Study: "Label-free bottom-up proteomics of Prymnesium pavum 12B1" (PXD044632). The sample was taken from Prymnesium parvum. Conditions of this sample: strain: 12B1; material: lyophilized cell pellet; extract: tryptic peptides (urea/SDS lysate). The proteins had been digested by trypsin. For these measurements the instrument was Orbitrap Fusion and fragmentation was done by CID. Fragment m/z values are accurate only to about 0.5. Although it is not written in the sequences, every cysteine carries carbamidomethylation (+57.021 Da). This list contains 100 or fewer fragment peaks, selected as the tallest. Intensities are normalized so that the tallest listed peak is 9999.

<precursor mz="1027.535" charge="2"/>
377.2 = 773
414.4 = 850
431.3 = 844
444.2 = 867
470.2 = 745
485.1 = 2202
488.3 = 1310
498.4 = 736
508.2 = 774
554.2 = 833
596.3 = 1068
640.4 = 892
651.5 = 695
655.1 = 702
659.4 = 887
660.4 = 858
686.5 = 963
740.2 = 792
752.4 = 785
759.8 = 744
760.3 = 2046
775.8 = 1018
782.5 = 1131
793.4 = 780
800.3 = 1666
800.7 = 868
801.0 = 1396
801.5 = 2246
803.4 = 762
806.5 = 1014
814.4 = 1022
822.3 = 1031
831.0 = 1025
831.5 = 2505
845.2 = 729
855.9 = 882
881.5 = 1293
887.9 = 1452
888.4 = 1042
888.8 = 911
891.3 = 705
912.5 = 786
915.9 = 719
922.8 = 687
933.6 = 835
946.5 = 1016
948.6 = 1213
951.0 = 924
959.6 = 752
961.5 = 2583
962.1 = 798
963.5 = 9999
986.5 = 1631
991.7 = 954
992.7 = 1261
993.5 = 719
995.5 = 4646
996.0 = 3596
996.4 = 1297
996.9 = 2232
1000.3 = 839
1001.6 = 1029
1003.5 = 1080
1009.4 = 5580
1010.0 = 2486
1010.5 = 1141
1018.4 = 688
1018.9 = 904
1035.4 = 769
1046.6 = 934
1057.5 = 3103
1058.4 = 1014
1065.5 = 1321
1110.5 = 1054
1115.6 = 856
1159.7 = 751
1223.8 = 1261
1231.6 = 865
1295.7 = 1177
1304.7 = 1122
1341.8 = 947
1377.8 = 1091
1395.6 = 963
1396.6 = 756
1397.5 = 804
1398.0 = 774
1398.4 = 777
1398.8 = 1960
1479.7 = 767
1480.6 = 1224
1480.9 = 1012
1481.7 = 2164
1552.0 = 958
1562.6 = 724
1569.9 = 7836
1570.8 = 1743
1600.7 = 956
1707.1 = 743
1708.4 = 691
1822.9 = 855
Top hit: VM[Oxidation]THPSTNILLATGGPAMVK (confidence 0.90)
Intensity explained: 24% | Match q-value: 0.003 | Neutral mass: 2053.055 Da
Identified fragments: {"y3": 377.2, "b4": 485.1, "a5": 554.2, "y7": 659.4, "b7-H2O": 752.4, "y8": 760.3, "y9-NH3": 814.4, "y9": 831.5, "y17-H2O²⁺": 845.2, "prec-H2O²⁺": 1018.4, "y11": 1057.5, "y11 iso1": 1058.4, "b10": 1110.5, "b11": 1223.8, "b13-H2O": 1377.8, "b13": 1395.6, "b13 iso1": 1396.6, "y16": 1569.9, "y16 iso1": 1570.8, "y17": 1707.1}